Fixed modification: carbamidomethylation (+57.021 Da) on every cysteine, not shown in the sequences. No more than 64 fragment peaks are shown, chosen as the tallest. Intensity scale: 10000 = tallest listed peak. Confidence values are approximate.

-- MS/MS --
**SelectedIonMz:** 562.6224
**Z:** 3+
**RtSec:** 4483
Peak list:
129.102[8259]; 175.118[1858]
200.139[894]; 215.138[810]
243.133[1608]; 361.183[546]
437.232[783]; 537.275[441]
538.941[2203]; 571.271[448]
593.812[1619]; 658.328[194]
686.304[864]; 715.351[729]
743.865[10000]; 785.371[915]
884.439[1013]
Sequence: AKGNELAEGIRADADR, 99%
Formula: C68H116N24O26; Calculated monoisotopic mass: 1684.8493 Da; Precursor mass error: -2.3 ppm; Bond coverage: 9 of 15; Protein match: Protein HflC (hflC, Q88DD6); Neutral mass: 1684.845 Da; Order not fixed by the main ion series: A7-E8, G9-D13, A14-D15
Ions assigned: 175.118 y1 | 200.139 b2 | 215.138 internal EL-CO | 243.133 internal EL | 361.183 y3 | 437.232 y8^2+ | 537.275 y10^2+ | 538.941 y15^3+ | 593.812 y11^2+ | 658.328 y12^2+ | 715.351 y13^2+ | 743.865 y14^2+

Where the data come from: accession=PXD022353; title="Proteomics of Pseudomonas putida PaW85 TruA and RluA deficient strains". Source species: Pseudomonas putida KT2440. The sample: strain: PaW85 (KT2440 isogenic); material: whole cells; genotype: truA deletion; medium: M9 glucose + casamino acids; time: mid-log phase. Proteolysis was carried out with trypsin. Analysis was carried out on LTQ Orbitrap XL.